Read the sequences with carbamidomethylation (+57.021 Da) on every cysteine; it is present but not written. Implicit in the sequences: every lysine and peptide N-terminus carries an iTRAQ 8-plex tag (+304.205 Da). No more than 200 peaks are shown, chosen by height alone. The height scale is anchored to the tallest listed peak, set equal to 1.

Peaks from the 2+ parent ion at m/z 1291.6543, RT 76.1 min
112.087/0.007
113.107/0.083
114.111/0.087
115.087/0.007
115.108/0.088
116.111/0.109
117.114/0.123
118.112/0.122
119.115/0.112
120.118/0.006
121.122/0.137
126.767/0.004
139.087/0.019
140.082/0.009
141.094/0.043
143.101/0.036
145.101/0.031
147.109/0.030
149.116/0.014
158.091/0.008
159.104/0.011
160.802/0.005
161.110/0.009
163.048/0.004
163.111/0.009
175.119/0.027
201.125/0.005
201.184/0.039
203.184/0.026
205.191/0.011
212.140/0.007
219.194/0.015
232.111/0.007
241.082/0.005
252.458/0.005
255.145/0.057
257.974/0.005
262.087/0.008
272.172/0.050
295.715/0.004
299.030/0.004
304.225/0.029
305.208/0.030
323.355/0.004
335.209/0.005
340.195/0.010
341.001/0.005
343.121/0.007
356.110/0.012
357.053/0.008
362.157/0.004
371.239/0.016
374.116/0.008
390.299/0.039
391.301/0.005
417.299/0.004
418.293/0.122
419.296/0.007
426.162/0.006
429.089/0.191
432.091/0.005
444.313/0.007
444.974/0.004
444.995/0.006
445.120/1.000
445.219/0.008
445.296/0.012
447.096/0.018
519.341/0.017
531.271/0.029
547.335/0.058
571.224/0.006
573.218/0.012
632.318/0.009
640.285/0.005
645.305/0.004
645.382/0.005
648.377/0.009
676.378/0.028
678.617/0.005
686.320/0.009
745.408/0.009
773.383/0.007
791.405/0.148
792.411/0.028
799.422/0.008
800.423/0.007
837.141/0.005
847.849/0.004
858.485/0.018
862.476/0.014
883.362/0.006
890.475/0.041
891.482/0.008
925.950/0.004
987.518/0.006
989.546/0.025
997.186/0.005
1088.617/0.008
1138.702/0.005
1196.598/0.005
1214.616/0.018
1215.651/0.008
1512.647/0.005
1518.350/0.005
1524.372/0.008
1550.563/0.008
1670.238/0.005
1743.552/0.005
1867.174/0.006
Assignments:
Imm-R-NH3 112.087
reporter 113.107
reporter 114.111
reporter 115.108
reporter 116.111
reporter 117.114
reporter 118.112
reporter 119.115
reporter 120.118
reporter 121.122
y1-NH3 158.091
y1 175.119
y2-NH3 255.145
y2 272.172
cleaved tag 305.208
int. EED-H2O 356.110
y3 371.239
int. EED 374.116
a1 390.299
a1 13C 391.301
b1 418.293
b1 13C 419.296
a2 519.341
y4 531.271
b2 547.335
y5 632.318
a3 648.377
b3 676.378
y6 745.408
b4 791.405
b4 13C 792.411
y7 858.485
a5 862.476
b5 890.475
b5 13C 891.482
y8 987.518
b6 989.546
b7 1088.617
y11-CH4SO 1214.616
Suggested sequence: IEEDVVVTDSGM[Oxidation]ELLTCVPR - 0.99
Mods: oxidation on M12; Calculated monoisotopic mass: 2581.2922 Da; Share of listed intensity explained: 48%; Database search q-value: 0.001

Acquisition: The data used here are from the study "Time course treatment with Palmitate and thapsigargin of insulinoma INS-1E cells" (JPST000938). Species: Rattus rattus. The enzyme used for digestion was trypsin. The measurements used LTQ Orbitrap Velos as the mass spectrometer and HCD for fragmentation.